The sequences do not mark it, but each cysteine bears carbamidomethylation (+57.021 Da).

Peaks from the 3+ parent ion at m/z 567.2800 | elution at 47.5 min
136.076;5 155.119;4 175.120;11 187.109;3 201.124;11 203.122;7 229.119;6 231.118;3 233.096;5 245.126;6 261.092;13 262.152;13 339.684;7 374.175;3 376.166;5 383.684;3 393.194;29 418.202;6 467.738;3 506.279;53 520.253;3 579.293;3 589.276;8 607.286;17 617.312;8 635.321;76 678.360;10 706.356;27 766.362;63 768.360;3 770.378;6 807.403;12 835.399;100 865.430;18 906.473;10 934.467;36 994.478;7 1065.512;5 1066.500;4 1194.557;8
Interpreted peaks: b(7) 835.399 | y(5) 635.321 | y(6) 766.362 | y(4) 506.279 | b(8) 934.467 | y(3) 393.194 | b(6) 706.356 | y(7) 865.430 | b(5) 607.286 | ME internal 261.092 | y(2) 262.152 | a(7) 807.403 | VE-28 internal 201.124 | y(1) 175.120 | a(8) 906.473 | a(6) 678.360 | y(5)-18 617.312 | b(5)-18 589.276 | b(10) 1194.557 | VM-28 internal 203.122 | y(8) 994.478 | y(2)-17 245.126 | VE internal 229.119 | b(7)^2+ 418.202 | Imm-Y 136.076 | y(3)-17 376.166 | b(9) 1065.512 | ME-28 internal 233.096 | MEI internal 374.175 | b(8)^2+ 467.738 | VM internal 231.118 | b(4) 520.253 | a(5) 579.293 | y(6)^2+ 383.684 | SV internal 187.109
Proposed sequence: YREASVEVMEIMSR
Reliability: very strong
Modified residues: none | Monoisotopic mass: 1698.8069 Da | Precursor error: +6.6 ppm | Matched intensity: 96% | Backbone bonds with an ion: 10 of 13 | Protein: DNA polymerase eta (POLH, Q9Y253) | Residues: 92-105 | Organism: Homo sapiens | Order not shown by the fragments: Y1-A4

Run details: The sample material stems from Homo sapiens. The digestion used trypsin. Fragmentation | HCD.